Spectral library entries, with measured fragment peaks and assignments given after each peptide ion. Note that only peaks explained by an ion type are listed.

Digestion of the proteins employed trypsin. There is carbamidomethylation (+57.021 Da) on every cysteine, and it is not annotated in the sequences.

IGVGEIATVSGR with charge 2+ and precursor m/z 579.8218
214.115 2 int GVG
270.179 4 b3
319.175 3 y3
327.199 4 b4
343.156 4 int GVGE
418.240 11 y4
428.245 16 a5
438.230 4 b5-18
456.239 19 b5
485.762 2 y10-18^2
501.273 4 y5-18
519.283 43 y5
541.329 13 a6
551.308 4 b6-18
569.321 9 b6
570.814 11 p-18^2
590.321 100 y6
640.362 13 b7
703.404 52 y7
741.410 3 b8
822.473 5 b9-18
832.448 22 y8
871.456 3 y9-18
872.448 3 y9-17
889.471 70 y9
988.535 18 y10
1045.556 11 y11
1158.641 89 p
Assignment confidence: 0.99

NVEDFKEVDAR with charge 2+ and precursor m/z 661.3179
214.113 2 b2
246.150 5 y2
325.152 3 b3-18
432.727 2 y7^2
458.184 4 b4
554.761 4 y9^2
589.301 3 y5
604.297 3 y10^2
716.334 1 b6-17
717.388 6 y6
844.383 1 b7-18
864.448 1 y7
961.441 1 b8
979.479 1 y8
1076.493 2 b9
1108.511 1 y9
1321.627 100 p
Assignment confidence: 0.99